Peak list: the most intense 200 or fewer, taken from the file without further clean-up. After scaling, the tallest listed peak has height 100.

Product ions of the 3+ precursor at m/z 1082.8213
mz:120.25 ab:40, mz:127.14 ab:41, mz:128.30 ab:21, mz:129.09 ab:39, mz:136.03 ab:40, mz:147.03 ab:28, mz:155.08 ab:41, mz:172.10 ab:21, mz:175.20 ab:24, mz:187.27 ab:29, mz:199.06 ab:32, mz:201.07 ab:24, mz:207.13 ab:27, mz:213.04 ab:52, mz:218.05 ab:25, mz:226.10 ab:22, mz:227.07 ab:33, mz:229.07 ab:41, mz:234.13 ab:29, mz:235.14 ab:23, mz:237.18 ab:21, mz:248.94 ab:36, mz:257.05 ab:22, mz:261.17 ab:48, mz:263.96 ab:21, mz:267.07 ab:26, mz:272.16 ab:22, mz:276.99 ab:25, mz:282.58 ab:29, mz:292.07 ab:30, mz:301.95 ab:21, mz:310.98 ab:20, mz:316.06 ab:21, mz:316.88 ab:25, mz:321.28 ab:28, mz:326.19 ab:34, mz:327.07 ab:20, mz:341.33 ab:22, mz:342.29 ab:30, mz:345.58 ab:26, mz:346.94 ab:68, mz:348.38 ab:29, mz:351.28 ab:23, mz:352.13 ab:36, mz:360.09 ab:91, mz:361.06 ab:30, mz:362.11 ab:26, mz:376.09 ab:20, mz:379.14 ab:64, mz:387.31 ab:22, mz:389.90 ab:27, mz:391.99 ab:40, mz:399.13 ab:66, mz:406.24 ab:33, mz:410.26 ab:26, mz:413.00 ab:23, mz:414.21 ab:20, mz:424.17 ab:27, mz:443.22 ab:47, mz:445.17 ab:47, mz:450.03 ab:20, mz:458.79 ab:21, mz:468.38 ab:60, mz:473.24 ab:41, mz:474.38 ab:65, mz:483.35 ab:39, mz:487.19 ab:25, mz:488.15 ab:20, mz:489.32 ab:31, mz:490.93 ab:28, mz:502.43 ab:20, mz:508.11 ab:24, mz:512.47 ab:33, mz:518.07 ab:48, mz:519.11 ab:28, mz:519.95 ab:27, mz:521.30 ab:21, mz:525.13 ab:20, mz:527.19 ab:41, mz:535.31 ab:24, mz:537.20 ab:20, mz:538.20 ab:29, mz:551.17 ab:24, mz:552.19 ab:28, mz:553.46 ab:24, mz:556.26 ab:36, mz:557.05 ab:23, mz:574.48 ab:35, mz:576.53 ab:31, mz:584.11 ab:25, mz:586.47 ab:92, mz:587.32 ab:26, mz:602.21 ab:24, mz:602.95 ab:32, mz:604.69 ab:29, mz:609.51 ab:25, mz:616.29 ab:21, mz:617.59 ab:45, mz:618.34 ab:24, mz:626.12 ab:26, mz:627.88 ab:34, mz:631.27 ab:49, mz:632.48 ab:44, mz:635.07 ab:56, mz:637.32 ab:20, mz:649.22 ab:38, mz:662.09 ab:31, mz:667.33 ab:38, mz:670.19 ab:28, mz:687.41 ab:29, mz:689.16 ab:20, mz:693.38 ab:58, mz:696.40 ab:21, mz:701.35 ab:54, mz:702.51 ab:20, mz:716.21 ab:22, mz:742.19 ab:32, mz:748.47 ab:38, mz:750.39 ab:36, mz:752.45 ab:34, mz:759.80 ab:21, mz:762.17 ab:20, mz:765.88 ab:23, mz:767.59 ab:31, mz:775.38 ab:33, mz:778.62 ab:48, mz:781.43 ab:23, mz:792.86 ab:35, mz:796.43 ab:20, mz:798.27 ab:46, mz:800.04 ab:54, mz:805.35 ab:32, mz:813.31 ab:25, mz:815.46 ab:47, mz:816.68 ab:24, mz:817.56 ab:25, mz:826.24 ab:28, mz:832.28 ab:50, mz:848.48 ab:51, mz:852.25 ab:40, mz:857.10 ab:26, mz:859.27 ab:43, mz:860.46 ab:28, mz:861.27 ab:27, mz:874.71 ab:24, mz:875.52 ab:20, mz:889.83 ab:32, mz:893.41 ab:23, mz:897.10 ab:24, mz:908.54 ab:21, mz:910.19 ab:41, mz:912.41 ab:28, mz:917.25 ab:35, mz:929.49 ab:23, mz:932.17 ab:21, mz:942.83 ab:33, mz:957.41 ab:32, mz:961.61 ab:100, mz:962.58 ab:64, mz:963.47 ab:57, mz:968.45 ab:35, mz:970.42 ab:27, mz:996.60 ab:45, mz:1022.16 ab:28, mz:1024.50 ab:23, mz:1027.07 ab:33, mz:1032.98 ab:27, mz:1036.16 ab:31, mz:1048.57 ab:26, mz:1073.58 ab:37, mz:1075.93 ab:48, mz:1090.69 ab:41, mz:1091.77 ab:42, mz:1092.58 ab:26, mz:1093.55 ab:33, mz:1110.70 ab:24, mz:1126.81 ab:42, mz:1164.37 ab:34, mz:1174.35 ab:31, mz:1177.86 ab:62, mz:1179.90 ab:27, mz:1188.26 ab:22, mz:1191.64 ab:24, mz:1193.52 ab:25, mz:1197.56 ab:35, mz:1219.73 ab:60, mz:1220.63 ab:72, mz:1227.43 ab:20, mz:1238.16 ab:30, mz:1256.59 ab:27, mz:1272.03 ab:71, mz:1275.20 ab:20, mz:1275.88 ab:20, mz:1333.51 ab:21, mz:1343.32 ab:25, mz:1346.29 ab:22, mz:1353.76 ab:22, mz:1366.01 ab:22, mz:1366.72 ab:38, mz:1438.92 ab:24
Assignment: AGQSTEEEMYNNETAGPAFEEFLDLLGQR
How sure: 0.98
PTMs: none | Molecular formula: C139H208N36O52S | Precursor mass error: -1.2 ppm | Bonds covered: 13 of 28 | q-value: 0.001 | Precursor neutral mass: 3245.442 Da | Order taken from the database: A1-G2, Q3-T5, E6-T14, P17-A18, F22-L23, L26-Q28
Fragment annotation: 961.61 y_8, 586.47 y_5, 962.58 y_8 isotope, 1219.73 y_10, 701.35 y_6, 832.28 y_15++ or b_8, 445.17 b_5, 1090.69 y_9, 473.24 y_4, 120.25 imm(F), 136.03 imm(Y), 129.09 b_2, 1366.72 y_11, 792.86 b_14++, 342.29 y_3-H2O, 587.32 y_5 isotope, 857.10 b_16++, 175.20 y_1, 702.51 y_6 isotope, 796.43 y_14++

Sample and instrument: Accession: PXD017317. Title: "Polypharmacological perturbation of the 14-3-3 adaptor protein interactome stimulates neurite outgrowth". Sample from Rattus norvegicus. The sample: material: cortical neuron lysate; time: 7 days in vitro; extract: GST-14-3-3 epsilon pull-down. The sample was digested using trypsin. The instrument was Orbitrap Fusion. Fragment masses are of low resolution, good to about 0.5 m/z.